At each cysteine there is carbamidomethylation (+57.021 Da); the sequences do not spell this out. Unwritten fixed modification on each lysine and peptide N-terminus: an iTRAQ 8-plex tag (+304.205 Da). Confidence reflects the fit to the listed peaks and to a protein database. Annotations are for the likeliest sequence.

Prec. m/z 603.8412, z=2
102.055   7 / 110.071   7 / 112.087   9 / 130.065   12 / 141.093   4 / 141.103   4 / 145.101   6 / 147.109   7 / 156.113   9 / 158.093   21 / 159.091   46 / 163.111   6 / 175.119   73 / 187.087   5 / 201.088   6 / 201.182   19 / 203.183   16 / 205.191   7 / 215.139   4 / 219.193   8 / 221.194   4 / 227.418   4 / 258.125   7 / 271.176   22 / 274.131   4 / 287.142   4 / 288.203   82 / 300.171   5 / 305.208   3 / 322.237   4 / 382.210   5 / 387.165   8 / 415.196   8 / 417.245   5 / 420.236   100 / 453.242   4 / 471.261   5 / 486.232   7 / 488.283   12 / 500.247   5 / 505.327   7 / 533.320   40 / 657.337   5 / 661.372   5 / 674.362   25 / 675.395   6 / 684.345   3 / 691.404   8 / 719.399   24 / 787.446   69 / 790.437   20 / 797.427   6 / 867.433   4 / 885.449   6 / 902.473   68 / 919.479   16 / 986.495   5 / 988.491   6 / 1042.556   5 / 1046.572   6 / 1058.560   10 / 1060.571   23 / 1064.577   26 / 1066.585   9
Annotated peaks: 175.119 is y1, 288.203 is y2, 417.245 is y3, 488.283 is y4, 674.362 is y5, 787.446 is y6, 420.236 is b1, 533.320 is b2, 719.399 is b3, 790.437 is b4, 919.479 is b5, 158.093 is y1-17, 271.176 is y2-17, 471.261 is y4-17, 657.337 is y5-17, 505.327 is a2, 691.404 is a3, 201.088 is int(AE), 258.125 is int(WA), 300.171 is int(IW), 387.165 is int(WAE), 500.247 is int(IWAE), 102.055 is E immonium, 112.087 is R-17 immonium, 159.091 is W immonium
Peptide candidates:
  DIWAELR (high)
Formula: C48[13C]7H87N14[15N]O15; Monoisotopic mass: 1205.6711 Da; Mass error: -2.7 ppm; Explained intensity: 64%; Bond coverage: 6 of 6; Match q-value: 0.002; Order not fixed by the main ion series: none

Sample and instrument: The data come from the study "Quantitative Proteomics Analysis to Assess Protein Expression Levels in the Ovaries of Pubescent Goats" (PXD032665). Sample: Capra hircus. The study compares ovarian protein abundance between prepubertal and pubertal goats of an indigenous breed to find proteins linked to puberty onset. Left ovaries from three prepubertal and three pubertal goats were labelled with iTRAQ, pooled and analysed together by LC-MS/MS. Experimental condition: strain: Anhui white goat; material: ovary; itraq mix: prepubertal and pubertal ovaries. The protease here was trypsin. Note that the instrument was Q Exactive HF.